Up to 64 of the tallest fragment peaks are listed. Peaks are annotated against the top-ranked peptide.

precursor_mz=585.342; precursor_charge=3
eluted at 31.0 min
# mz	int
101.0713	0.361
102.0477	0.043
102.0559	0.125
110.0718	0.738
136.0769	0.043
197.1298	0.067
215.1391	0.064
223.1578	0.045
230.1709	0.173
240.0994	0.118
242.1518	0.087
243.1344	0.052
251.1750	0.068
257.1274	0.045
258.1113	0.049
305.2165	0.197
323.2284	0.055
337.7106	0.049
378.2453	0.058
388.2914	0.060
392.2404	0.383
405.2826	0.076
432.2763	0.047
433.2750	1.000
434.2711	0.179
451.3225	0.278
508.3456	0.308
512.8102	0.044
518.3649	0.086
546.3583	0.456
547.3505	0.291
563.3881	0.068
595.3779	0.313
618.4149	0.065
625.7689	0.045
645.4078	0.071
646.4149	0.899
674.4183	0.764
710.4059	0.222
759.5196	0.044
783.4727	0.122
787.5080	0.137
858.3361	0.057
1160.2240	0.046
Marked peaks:
451.3225,y1
508.3456,y2
595.3779,y3
710.4059,y4
433.2750,b1
546.3583,b2
674.4183,b3
787.5080,b4
405.2826,a1
518.3649,a2
215.1391,LE-CO internal
240.0994,EQ-H2O internal
242.1518,IQ internal
243.1344,LE internal
258.1113,EQ internal
101.0713,imm(Q)
102.0559,imm(E)
305.2165,whole tag
Interpretation: [TMTpro]-QIQLEQDSGK[TMTpro]
Chance of being right: 99%
Also possible: n/a
Modifications: a TMTpro tag on the N-terminus and a TMTpro tag on K10
Chemical formula: C63[13C]14H130N16[15N]4O25
Explained intensity: 55%
Cleavages seen: 8 of 9
Organism: Mus musculus
Neutral mass: 1753.004 Da

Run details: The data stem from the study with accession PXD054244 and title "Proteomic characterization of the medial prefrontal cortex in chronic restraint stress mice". The sample was taken from Mus musculus. Experimental condition: material: medial prefrontal cortex. Protein digestion was performed with trypsin. Spectra from Orbitrap Fusion Lumos.